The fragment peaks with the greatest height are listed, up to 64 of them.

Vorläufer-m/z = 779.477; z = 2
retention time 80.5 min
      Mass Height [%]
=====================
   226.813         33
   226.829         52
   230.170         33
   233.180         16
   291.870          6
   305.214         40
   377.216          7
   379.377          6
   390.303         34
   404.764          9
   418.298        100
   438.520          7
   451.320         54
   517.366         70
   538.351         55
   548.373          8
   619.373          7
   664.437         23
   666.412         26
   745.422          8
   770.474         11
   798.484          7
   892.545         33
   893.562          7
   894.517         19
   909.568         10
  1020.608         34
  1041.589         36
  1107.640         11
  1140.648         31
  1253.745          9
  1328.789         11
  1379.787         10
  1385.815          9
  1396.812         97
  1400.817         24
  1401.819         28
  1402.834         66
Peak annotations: 305.21 is whole tag, 390.30 is a1, 418.30 is b1, 451.32 is y1, 517.37 is b2, 538.35 is y2, 664.44 is b3, 666.41 is y3, 770.47 is prec-H2O(2+), 892.55 is b5, 894.52 is y5, 1020.61 is b6, 1041.59 is y6, 1107.64 is b7, 1140.65 is y7
Ranking:
  [TMTpro]-LVFDLQSK[TMTpro]	0.99
Cleavages seen: 6 of 7 | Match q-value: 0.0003 | Neutral mass: 1556.939 Da | Residues whose order the peaks leave open: D4-L5

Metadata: Digestion protease: trypsin. Mass spectrometer used: Orbitrap Fusion Lumos.